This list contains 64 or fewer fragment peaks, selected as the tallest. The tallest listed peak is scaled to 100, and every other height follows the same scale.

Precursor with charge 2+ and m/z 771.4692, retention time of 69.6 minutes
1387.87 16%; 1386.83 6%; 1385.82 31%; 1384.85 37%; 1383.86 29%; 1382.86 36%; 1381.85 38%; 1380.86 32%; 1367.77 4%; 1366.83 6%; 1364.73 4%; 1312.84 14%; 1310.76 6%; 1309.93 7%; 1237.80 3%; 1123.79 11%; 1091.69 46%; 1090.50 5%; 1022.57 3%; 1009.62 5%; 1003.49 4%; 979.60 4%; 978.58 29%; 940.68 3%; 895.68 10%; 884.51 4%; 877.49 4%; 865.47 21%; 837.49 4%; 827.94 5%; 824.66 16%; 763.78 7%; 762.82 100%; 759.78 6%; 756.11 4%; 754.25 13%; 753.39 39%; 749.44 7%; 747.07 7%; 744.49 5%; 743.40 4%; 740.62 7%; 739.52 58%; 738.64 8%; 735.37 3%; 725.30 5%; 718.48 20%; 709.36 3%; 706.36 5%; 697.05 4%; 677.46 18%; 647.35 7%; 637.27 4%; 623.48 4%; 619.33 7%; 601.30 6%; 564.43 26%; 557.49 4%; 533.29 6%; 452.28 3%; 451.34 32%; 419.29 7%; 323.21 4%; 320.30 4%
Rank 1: (+304.21)-NNNAFLLK(+304.21)
Assignment confidence: secure
Mods: a TMTpro tag on the N-terminus and a TMTpro tag on K8; Chemical formula: C58[13C]14H118N14[15N]4O18; Calculated mass: 1540.9223 Da; Precursor mass error: +1.0 ppm; Explained intensity: 42%; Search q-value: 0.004; Precursor neutral mass: 1540.924 Da
Annotated peaks:
b1: 419.29
y1: 451.34
y1 13C: 452.28
b2: 533.29
y2: 564.43
a3: 619.33
b3: 647.35
y3: 677.46
b4: 718.48
parent-H2O++: 762.82
y4: 824.66
a5: 837.49
b5: 865.47
y5: 895.68
b6: 978.58
b6 13C: 979.60
y6: 1009.62
b7: 1091.69
y7: 1123.79

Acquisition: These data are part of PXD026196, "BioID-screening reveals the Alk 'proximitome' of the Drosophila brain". Source organism: Drosophila melanogaster. The study maps proteins in proximity to the receptor tyrosine kinase Alk in the Drosophila larval brain by in vivo proximity labelling with BirA*, TurboID and miniTurbo fused to endogenous Alk via CRISPR/Cas9 knock-in. Biotinylated proteins were enriched on streptavidin and quantified by multiplexed TMTpro LC-MS/MS against control brains. Sample conditions: material: larval brain; extract: streptavidin pull-down of biotinylated proteins. The peptides result from digestion with trypsin. Precursors were fragmented using CID; instrument: Orbitrap Fusion Lumos. Fragment tolerance: 0.5 m/z.